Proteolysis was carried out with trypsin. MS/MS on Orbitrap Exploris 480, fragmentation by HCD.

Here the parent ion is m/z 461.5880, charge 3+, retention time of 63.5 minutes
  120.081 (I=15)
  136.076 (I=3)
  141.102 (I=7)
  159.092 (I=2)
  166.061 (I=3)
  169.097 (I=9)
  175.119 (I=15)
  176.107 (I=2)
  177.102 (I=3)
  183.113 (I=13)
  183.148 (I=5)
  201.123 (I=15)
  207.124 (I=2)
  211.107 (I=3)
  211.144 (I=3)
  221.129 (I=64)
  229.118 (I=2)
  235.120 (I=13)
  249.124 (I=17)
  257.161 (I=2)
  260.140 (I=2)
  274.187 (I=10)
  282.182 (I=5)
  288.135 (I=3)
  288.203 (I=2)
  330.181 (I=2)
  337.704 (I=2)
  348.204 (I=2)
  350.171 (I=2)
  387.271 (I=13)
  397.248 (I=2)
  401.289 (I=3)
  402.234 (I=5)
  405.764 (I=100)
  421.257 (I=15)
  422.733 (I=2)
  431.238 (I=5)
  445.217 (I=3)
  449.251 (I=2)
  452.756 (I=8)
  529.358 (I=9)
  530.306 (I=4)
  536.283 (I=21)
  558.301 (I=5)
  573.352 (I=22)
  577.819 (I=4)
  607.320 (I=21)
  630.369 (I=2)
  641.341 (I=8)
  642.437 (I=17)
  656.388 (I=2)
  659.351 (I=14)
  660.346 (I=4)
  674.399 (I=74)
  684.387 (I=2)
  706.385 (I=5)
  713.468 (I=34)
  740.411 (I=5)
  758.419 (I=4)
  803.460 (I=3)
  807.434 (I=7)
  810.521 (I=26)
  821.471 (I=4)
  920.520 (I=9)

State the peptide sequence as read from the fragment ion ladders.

Precursor m/z = 461.5880, charge = 3+, neutral mass = 1381.742 Da.

y series | from C-terminus | start H2O + H+ (19.018):
y1 175.119: +156.101 = R
y2 274.187: +99.068 = V
y3 421.257: +147.070 = F
y4 536.283: +115.026 = D
y5 607.320: +71.037 = A
y6 706.385: +99.065 = V
y7 807.434: +101.049 = T
y8 920.520: +113.086 = L/I
From the final y ion to the full peptide (MH+): 462.23 = unidentified residues

From these steps alone: <gap 462.23>LTVADFVR. L = Leu or Ile.

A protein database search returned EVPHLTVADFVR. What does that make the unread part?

The gap of 462.23 is EVPH, calculated 462.223.
Whole peptide: calculated 1381.735 Da, measured 1381.742.

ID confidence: confident, 99%
Fragment ions: y1 = 175.12 | y2 = 274.19 | y3 = 421.26 | y4 = 536.28 | y5 = 607.32 | y6 = 706.39 | y7 = 807.43 | y8 = 920.52 | y10^2 = 577.82 | b2 = 229.12 | y2-NH3 = 257.16 | b2-H2O = 211.11 | b4-H2O = 445.22 | b5-H2O = 558.30 | b6-H2O = 659.35 | b6-H2O^2 = 330.18 | b7-H2O = 758.42 | a2 = 201.12 | PHL internal = 348.20 | PHLT internal = 449.25 | imm(F) = 120.08
Likely interfering peptide: TFTWLVR/2 at m/z 461.76, with b2 = 249.12 | b3 = 350.17 | y3 = 387.27 | y4 = 573.35 | y5 = 674.40 | y6 = 821.47